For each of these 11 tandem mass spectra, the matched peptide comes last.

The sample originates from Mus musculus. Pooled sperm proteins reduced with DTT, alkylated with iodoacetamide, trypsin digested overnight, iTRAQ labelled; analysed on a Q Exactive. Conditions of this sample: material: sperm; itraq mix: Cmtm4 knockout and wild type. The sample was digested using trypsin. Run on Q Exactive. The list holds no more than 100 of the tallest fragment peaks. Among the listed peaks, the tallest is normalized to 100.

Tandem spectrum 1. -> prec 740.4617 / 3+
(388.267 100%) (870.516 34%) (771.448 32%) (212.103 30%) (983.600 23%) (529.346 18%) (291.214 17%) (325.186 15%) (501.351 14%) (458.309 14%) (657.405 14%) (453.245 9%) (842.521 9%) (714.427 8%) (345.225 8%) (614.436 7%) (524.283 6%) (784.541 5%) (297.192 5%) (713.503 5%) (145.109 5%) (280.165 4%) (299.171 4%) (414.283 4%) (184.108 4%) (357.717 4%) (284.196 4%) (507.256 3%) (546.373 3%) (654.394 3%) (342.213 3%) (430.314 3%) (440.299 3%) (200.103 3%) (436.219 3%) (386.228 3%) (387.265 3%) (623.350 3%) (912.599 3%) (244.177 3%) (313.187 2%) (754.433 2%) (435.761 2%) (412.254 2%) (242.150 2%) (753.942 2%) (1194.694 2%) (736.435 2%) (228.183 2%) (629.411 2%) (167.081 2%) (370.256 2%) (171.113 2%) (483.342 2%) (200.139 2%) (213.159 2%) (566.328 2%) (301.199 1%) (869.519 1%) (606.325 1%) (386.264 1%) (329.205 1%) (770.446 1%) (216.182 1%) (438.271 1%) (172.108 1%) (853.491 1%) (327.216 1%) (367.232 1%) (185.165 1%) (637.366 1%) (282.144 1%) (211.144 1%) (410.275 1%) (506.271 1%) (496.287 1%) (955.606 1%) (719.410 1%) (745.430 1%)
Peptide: (+144.10)-VTIAQGGVLPNIQAVLLPK(+144.10), 99%
Modifications: an iTRAQ 4-plex tag on the N-terminus and an iTRAQ 4-plex tag on K19
Bonds covered: 17 of 18
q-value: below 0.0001
Measured neutral mass: 2218.363 Da
Annotation:
whole tag 145.109
int AV 171.113
int AQ-CO 172.108
int PN-CO 184.108
int VL-CO 185.165
int AQ 200.103
int LP 211.144
int PN 212.103
int VL 213.159
a1+ 216.182
int IQ 242.150
b1+ 244.177
int AVL 284.196
y1+ 291.214
int QAV 299.171
int IAQ 313.187
int LPN 325.186
b2-H2O+ 327.216
b2+ 345.225
int GVLP 367.232
y2-H2O+ 370.256
y2+ 388.267
int IQAV 412.254
a3+ 430.314
int LPNI 438.271
b3-H2O+ 440.299
int PNIQ 453.245
b3+ 458.309
y3-H2O+ 483.342
y3+ 501.351
int PNIQA 524.283
b4+ 529.346
y4+ 614.436
int PNIQAV 623.350
a5+ 629.411
b5+ 657.405
y5+ 713.503
b6+ 714.427
b7+ 771.448
y6+ 784.541
a8+ 842.521
b8-NH3+ 853.491
b8+ 870.516
y7+ 912.599
a9+ 955.606
b9+ 983.600
b11+ 1194.694

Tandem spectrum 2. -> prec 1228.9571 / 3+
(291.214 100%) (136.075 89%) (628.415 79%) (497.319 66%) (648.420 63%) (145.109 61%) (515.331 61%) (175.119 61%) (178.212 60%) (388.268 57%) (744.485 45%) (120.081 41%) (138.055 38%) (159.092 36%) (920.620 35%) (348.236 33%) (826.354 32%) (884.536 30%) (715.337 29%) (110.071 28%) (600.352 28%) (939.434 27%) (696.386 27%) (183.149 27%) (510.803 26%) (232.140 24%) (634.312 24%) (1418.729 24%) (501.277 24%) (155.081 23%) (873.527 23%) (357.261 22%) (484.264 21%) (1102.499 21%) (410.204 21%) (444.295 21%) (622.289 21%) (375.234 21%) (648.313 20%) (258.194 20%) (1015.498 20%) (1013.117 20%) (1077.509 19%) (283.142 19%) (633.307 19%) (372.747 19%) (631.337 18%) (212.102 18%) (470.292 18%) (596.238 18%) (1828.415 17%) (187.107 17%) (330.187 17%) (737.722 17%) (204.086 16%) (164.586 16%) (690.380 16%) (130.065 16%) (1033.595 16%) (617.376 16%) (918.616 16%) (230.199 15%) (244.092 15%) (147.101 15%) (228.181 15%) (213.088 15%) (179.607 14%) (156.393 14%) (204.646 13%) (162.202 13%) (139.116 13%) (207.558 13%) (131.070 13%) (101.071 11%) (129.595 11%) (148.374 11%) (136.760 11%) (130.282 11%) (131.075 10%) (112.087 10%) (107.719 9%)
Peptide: (+144.10)-IK(+144.10)VDEFVTGNLSFDQINQAFDLMHSGDSIR, 90%
Modifications: an iTRAQ 4-plex tag on the N-terminus and an iTRAQ 4-plex tag on K2
Bonds covered: 9 of 29
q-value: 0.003
Source protein: Alcohol dehydrogenase class-3 (Adh5, P28474)
Measured neutral mass: 3683.849 Da
Annotation:
Q immonium 101.071
H immonium 110.071
R-NH3 immonium 112.087
F immonium 120.081
whole tag 145.109
y1+ 175.119
y3-NH3++ 179.607
a1+ 230.199
b1+ 258.194
b4++ 372.747
y3+ 375.234
b6++ 510.803
y6+ 634.312
b10++ 696.386
b4+ 744.485
b5+ 873.527
y9+ 1015.498

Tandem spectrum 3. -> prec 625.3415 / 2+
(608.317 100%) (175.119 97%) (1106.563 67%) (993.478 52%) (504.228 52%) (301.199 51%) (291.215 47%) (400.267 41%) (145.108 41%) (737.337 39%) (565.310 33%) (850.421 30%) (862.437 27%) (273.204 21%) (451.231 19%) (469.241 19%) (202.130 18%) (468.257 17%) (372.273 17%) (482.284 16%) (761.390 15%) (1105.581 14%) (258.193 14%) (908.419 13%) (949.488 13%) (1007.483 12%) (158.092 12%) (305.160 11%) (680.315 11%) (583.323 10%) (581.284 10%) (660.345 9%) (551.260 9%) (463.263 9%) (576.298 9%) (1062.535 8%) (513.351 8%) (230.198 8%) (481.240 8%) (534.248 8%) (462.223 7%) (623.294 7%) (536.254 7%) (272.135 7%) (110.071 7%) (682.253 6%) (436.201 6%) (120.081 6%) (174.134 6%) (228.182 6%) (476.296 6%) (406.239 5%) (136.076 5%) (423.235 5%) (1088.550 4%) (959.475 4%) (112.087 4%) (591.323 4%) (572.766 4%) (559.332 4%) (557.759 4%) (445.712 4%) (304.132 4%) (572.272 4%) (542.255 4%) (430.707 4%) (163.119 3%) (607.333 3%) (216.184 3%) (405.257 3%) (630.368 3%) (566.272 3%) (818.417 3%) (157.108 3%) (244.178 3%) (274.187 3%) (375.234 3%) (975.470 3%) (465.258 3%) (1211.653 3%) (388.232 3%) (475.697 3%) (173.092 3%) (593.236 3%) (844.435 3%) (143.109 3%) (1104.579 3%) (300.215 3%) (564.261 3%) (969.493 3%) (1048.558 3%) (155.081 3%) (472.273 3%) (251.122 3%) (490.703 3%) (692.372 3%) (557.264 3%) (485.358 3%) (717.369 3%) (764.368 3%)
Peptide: (+144.10)-GVVLGGC(+57.02)GDK(+144.10), 99%
Modifications: an iTRAQ 4-plex tag on the N-terminus, carbamidomethylation on C7 and an iTRAQ 4-plex tag on K10
Bonds covered: 9 of 9
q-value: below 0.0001
Source protein: 4-aminobutyrate aminotransferase, mitochondrial (Abat, P61922)
Measured neutral mass: 1248.668 Da
Annotation:
whole tag 145.108
a1+ 174.134
b1+ 202.130
a2+ 273.204
y1-NH3+ 274.187
y1+ 291.215
b2+ 301.199
a3+ 372.273
y2-H2O+ 388.232
b3+ 400.267
y2+ 406.239
y3+ 463.263
a4+ 485.358
b4+ 513.351
y4+ 623.294
y5+ 680.315
y6+ 737.337
y7+ 850.421
y8+ 949.488
b9+ 959.475
y9+ 1048.558

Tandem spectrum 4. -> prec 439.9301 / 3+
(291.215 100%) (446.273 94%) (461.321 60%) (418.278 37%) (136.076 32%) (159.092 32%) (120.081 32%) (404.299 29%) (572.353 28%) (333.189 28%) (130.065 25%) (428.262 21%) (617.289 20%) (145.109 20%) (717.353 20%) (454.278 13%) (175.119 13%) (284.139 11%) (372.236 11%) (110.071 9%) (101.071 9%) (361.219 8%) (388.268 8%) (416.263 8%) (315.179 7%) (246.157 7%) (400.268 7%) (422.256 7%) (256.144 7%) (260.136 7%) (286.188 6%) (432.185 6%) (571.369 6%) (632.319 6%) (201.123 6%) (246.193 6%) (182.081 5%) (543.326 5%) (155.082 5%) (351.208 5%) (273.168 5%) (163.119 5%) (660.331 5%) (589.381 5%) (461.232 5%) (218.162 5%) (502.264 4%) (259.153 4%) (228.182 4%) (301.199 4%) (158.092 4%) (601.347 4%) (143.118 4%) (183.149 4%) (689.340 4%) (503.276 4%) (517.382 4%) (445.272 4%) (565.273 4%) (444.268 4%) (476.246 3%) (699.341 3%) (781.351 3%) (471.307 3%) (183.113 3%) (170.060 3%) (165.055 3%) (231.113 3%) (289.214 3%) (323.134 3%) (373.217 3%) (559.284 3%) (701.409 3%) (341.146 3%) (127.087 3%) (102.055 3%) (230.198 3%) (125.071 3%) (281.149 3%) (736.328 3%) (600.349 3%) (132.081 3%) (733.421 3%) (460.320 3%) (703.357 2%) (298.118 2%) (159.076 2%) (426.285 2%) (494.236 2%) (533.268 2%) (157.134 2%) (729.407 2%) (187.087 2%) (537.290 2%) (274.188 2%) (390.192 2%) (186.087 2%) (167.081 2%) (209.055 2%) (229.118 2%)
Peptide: (+144.10)-TSLPWQGLK(+144.10), 99%
Modifications: an iTRAQ 4-plex tag on the N-terminus and an iTRAQ 4-plex tag on K9
Bonds covered: 8 of 8
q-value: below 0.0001
Source protein: Casein kinase I isoform alpha (Csnk1a1, Q8BK63)
Measured neutral mass: 1316.768 Da
Annotation:
Q immonium 101.071
whole tag 145.109
int QG-CO 158.092
W immonium 159.092
int SL-H2O 183.113
int QG 186.087
int SL 201.123
a1+ 218.162
b1+ 246.157
int PW-CO 256.144
y1-NH3+ 274.188
int PW 284.139
y1+ 291.215
b2-H2O+ 315.179
b2+ 333.189
y2+ 404.299
a3+ 418.278
b3-H2O+ 428.262
b3+ 446.273
y3+ 461.321
b4+ 543.326
y4-H2O+ 571.369
y4-NH3+ 572.353
y4+ 589.381
a5+ 701.409
b5+ 729.407

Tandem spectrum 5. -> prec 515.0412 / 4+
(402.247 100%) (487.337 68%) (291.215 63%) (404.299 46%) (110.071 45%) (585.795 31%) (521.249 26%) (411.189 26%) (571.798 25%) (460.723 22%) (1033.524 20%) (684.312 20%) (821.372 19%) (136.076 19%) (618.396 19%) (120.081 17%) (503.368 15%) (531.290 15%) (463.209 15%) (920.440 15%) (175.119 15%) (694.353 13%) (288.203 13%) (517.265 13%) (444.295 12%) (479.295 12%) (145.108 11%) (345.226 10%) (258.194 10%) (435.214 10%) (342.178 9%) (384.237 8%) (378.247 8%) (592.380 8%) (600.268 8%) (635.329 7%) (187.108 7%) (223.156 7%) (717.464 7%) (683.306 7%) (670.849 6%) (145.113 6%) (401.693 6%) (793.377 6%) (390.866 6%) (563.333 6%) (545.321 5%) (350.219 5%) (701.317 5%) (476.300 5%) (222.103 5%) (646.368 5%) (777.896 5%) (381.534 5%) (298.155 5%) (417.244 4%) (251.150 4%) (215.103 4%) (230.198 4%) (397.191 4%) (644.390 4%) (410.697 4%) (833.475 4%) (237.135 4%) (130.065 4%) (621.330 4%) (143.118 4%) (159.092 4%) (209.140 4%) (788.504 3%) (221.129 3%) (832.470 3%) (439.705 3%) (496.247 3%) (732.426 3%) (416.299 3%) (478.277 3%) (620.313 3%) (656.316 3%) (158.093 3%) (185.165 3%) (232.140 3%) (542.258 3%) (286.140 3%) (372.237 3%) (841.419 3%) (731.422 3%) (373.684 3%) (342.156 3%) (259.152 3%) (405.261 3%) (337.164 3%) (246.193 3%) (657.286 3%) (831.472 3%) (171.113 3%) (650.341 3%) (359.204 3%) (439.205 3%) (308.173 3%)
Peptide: (+144.10)-NFDYHVLHVAVDVIK(+144.10), 99%
Modifications: an iTRAQ 4-plex tag on the N-terminus and an iTRAQ 4-plex tag on K15
Bonds covered: 13 of 14
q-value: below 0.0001
Source protein: Prostaglandin G/H synthase 1 (Ptgs1, P22437)
Measured neutral mass: 2056.136 Da
Annotation:
H immonium 110.071
F immonium 120.081
Y immonium 136.076
int VA-CO 143.118
whole tag 145.108
int VA 171.113
int VD-CO 187.108
int HV-CO 209.140
int VD 215.103
int LH-CO 223.156
int HV 237.135
int LH 251.150
b1+ 259.152
int AVD 286.140
y1+ 291.215
int HVA 308.173
int HVL 350.219
b8+++ 390.866
y2+ 404.299
b5++ 411.189
b6++ 460.723
y3+ 503.368
b7++ 517.265
b3+ 521.249
b8++ 585.795
y4+ 618.396
b9++ 635.329
a4+ 656.316
b10++ 670.849
b4+ 684.312
y5+ 717.464
b12++ 777.896
y6+ 788.504
a5+ 793.377
b5+ 821.372
b6+ 920.440
b7+ 1033.524

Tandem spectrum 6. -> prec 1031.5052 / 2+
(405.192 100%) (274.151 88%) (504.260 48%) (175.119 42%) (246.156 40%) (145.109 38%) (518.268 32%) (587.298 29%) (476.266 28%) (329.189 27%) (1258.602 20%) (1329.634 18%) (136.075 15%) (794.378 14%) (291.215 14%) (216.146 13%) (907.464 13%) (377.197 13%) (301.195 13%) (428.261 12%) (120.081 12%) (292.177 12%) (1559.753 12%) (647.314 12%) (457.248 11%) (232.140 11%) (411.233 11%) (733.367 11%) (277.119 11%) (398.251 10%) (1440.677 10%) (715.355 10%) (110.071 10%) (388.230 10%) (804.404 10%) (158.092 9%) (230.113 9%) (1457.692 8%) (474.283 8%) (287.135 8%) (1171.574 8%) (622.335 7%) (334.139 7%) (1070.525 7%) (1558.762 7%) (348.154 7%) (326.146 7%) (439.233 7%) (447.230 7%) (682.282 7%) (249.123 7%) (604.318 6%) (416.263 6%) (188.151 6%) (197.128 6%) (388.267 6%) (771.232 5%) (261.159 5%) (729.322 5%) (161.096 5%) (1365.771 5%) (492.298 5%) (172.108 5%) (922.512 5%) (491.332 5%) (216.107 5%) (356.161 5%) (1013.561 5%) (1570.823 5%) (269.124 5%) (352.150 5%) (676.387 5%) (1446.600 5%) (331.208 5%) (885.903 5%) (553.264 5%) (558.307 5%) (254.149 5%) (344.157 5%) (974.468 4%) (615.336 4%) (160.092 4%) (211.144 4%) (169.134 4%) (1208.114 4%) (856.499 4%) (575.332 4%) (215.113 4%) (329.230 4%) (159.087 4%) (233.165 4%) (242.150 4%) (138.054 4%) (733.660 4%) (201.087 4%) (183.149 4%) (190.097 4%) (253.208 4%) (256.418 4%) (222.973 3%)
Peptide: (+144.10)-EMVTQASTYLFEASQGR, 99%
Modifications: an iTRAQ 4-plex tag on the N-terminus
Bonds covered: 15 of 16
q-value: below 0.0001
Measured neutral mass: 2060.996 Da
Annotation:
F immonium 120.081
Y immonium 136.075
whole tag 145.109
y1-NH3+ 158.092
y1+ 175.119
int EA 201.087
y2-NH3+ 215.113
int TQ 230.113
y2+ 232.140
int LF-CO 233.165
a1+ 246.156
int FE-CO 249.123
int LF 261.159
int QAS-H2O 269.124
b1+ 274.151
int FE 277.119
int QAS 287.135
int STY-H2O 334.139
int ASQG 344.157
int FEA 348.154
int STY 352.150
a2+ 377.197
b2+ 405.192
y4+ 447.230
a3+ 476.266
b3+ 504.260
y5+ 518.268
int YLFE 553.264
b4-H2O+ 587.298
y6+ 647.314
b5-H2O+ 715.355
b5+ 733.367
y7+ 794.378
b6+ 804.404
y8+ 907.464
b8-H2O+ 974.468
y9+ 1070.525
y10+ 1171.574
y11+ 1258.602
y12+ 1329.634
y13-NH3+ 1440.677
y13+ 1457.692

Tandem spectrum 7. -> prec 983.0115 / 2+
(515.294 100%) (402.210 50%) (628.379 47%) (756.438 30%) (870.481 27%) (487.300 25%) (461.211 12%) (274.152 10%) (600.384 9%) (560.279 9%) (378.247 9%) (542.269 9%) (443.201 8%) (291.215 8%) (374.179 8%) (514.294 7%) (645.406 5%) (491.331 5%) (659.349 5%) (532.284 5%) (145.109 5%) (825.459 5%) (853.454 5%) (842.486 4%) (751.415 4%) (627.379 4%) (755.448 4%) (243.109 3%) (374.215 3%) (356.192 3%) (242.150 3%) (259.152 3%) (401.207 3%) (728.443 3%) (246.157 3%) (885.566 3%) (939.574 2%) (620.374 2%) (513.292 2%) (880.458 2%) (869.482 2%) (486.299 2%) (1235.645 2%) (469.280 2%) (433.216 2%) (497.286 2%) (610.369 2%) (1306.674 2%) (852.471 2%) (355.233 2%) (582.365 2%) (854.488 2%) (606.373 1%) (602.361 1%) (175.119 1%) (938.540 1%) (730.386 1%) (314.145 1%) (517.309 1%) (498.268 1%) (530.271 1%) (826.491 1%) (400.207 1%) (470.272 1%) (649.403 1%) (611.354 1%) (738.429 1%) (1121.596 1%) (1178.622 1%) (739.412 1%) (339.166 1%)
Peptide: (+144.10)-NDSVVAGGGAIEMELSK(+144.10), 99%
Modifications: an iTRAQ 4-plex tag on the N-terminus and an iTRAQ 4-plex tag on K17
Bonds covered: 14 of 16
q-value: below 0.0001
Source protein: T-complex protein 1 subunit eta (Cct7, P80313)
Measured neutral mass: 1964.008 Da
Annotation:
whole tag 145.109
b1+ 259.152
y1+ 291.215
b2+ 374.179
y2+ 378.247
a3+ 433.216
b3-H2O+ 443.201
b3+ 461.211
y3+ 491.331
a4+ 532.284
b4-H2O+ 542.269
b4+ 560.279
y4-H2O+ 602.361
y4+ 620.374
b5+ 659.349
b6+ 730.386
y5+ 751.415
y6+ 880.458
y9+ 1121.596
y10+ 1178.622
y11+ 1235.645
y12+ 1306.674

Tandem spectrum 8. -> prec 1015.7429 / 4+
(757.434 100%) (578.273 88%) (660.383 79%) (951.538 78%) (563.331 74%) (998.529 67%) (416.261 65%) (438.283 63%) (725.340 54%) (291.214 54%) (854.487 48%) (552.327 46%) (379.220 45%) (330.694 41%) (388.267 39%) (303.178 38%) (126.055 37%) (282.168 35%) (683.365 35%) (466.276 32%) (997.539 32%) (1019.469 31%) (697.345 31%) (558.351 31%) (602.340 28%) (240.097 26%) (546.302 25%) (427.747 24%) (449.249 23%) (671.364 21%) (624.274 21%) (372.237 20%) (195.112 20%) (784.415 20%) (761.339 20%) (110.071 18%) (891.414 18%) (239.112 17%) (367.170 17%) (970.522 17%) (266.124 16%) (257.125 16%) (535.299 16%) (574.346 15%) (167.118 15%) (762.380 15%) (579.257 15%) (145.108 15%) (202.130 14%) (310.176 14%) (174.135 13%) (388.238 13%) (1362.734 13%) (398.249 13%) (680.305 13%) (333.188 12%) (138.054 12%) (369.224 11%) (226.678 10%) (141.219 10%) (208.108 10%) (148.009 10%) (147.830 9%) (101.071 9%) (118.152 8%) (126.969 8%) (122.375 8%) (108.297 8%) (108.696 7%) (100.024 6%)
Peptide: (+144.10)-GTIWC(+57.02)EQPAPSSSHQHQHQQQQQQQPPPPPPPPR, 90%
Modifications: an iTRAQ 4-plex tag on the N-terminus and carbamidomethylation on C5
Bonds covered: 13 of 33
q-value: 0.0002
Source protein: Testis specific basic protein (Tsbp1, Q3V0M8)
Measured neutral mass: 4058.942 Da
Annotation:
Q immonium 101.071
H immonium 110.071
whole tag 145.108
int PP-CO 167.118
a1+ 174.135
int PP 195.112
b1+ 202.130
int QQ 257.125
int HQ 266.124
y5++ 282.168
b2+ 303.178
y6++ 330.694
y3+ 369.224
y7++ 379.220
a3+ 388.267
b3-H2O+ 398.249
b3+ 416.261
y8++ 427.747
y4-NH3+ 449.249
y4+ 466.276
y5-NH3+ 546.302
y5+ 563.331
a4+ 574.346
b4+ 602.340
int PSSSHQ 624.274
y6+ 660.383
y7+ 757.434
y8+ 854.487
b6+ 891.414
y9+ 951.538
b7+ 1019.469

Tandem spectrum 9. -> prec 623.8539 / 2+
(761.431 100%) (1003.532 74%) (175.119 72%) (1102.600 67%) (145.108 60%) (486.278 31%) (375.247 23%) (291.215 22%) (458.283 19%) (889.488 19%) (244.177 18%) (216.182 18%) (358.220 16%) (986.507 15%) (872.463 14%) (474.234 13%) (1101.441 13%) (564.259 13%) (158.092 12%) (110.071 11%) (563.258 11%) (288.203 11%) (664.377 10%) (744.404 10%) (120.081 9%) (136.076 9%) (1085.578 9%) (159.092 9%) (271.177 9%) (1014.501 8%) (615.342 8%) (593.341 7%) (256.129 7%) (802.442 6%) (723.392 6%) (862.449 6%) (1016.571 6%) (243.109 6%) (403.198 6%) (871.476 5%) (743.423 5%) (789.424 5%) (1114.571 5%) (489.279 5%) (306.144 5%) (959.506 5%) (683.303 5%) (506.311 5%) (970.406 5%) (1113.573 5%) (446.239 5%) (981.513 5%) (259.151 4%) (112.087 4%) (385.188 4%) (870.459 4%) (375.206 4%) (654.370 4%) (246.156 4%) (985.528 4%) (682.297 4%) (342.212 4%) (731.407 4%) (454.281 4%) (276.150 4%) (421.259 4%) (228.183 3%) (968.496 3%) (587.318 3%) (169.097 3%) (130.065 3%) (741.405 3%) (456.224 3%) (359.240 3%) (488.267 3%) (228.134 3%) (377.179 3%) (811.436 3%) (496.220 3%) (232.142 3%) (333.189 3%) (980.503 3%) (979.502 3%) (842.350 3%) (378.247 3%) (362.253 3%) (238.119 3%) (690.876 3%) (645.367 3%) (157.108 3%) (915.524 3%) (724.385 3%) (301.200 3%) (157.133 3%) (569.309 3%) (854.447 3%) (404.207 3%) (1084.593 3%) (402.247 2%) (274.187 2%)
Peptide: (+144.10)-VNQPASFAIR, 99%
Modifications: an iTRAQ 4-plex tag on the N-terminus
Bonds covered: 9 of 9
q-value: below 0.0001
Source protein: Filamin-B (Flnb, Q80X90)
Measured neutral mass: 1245.693 Da
Annotation:
R-NH3 immonium 112.087
F immonium 120.081
whole tag 145.108
y1-H2O+ 157.108
y1-NH3+ 158.092
int PA 169.097
y1+ 175.119
a1+ 216.182
int PAS-H2O 238.119
int NQ 243.109
b1+ 244.177
int PAS 256.129
y2-NH3+ 271.177
y2+ 288.203
int ASF 306.144
y3-NH3+ 342.212
b2+ 358.220
y3+ 359.240
int ASFA 377.179
int PASF 403.198
a3+ 458.283
int PASFA 474.234
b3+ 486.278
y4-NH3+ 489.279
y4+ 506.311
int PASFAI 587.318
y5+ 593.341
parent-NH3++ 615.342
b5+ 654.370
y6+ 664.377
b6-H2O+ 723.392
b6+ 741.405
y7-H2O+ 743.423
y7-NH3+ 744.404
y7+ 761.431
b7-H2O+ 870.459
y8-H2O+ 871.476
y8-NH3+ 872.463
y8+ 889.488
b8+ 959.506
y9-H2O+ 985.528
y9-NH3+ 986.507
y9+ 1003.532

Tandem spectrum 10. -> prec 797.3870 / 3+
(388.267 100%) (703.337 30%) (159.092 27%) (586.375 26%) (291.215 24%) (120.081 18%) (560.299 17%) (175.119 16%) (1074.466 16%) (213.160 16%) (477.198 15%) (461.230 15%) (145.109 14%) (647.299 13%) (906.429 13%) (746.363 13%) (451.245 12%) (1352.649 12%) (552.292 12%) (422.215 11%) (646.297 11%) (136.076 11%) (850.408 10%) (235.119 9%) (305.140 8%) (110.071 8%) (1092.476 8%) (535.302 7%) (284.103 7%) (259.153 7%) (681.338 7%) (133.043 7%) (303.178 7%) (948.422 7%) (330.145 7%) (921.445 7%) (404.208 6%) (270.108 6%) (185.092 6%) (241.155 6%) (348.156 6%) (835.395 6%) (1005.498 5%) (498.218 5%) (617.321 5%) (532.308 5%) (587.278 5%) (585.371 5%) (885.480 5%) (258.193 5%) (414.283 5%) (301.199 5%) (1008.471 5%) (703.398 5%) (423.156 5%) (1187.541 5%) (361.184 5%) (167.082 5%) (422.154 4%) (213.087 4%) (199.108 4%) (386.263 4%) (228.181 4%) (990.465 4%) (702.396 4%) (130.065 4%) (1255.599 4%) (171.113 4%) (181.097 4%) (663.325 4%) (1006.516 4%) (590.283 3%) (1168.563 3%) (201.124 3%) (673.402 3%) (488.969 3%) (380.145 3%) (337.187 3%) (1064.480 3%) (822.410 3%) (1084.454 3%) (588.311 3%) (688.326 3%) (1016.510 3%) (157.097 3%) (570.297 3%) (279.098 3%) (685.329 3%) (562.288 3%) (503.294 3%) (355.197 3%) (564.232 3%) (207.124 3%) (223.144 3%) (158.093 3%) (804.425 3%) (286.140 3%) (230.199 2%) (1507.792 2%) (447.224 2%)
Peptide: (+144.10)-C(+57.02)VGVGESDGSIWNPDGIDPK(+144.10), 99%
Modifications: an iTRAQ 4-plex tag on the N-terminus, carbamidomethylation on C1 and an iTRAQ 4-plex tag on K20
Bonds covered: 13 of 19
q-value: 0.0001
Source protein: Glutamate dehydrogenase 1, mitochondrial (Glud1, P26443)
Measured neutral mass: 2389.139 Da
Annotation:
C(cam) immonium 133.043
whole tag 145.109
W immonium 159.092
int PDG 270.108
int VGE 286.140
y1+ 291.215
b1+ 305.140
y2+ 388.267
b2+ 404.208
b3+ 461.230
int PDGID 498.218
y3+ 503.294
b4+ 560.299
b5+ 617.321
y5+ 673.402
b6+ 746.363
y7+ 885.480
b8+ 948.422
a10+ 1064.480
b10-H2O+ 1074.466
b10+ 1092.476
b11-H2O+ 1187.541

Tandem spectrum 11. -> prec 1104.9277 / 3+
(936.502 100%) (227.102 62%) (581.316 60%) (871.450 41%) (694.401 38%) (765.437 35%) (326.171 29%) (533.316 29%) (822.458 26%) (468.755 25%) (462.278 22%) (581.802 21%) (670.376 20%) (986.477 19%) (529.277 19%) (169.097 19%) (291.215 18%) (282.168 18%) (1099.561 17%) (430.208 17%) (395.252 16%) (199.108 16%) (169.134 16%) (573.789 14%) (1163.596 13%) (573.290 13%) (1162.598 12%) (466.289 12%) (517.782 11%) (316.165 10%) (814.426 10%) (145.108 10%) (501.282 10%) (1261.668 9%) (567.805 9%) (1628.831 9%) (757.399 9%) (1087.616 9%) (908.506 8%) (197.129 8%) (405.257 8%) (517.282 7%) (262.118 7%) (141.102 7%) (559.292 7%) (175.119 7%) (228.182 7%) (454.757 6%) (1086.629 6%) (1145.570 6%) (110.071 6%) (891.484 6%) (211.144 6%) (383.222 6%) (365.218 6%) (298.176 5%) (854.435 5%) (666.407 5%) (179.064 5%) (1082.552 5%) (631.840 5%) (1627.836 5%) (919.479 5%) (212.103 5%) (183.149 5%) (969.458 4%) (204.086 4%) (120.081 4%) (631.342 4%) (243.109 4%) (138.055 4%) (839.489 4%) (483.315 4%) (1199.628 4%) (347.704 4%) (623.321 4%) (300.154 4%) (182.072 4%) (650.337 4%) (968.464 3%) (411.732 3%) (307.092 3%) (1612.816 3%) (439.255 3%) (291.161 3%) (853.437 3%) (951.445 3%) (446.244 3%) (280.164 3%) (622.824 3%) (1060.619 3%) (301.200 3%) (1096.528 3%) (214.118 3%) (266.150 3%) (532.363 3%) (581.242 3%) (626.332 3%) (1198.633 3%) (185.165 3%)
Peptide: (+144.10)-HIAQLAGNSDLILPVPAFNVINGGSHAGNK(+144.10), 90%
Modifications: an iTRAQ 4-plex tag on the N-terminus and an iTRAQ 4-plex tag on K30
Bonds covered: 10 of 29
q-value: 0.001
Source protein: Gamma-enolase (Eno2, P17183)
Measured neutral mass: 3311.761 Da
Annotation:
H immonium 110.071
F immonium 120.081
whole tag 145.108
b1+ 282.168
y1+ 291.215
b2+ 395.252
y2+ 405.257
y3+ 462.278
b3+ 466.289
y4+ 533.316
y5+ 670.376
y7+ 814.426
y8-H2O+ 853.437
y8+ 871.450
y9-NH3+ 968.464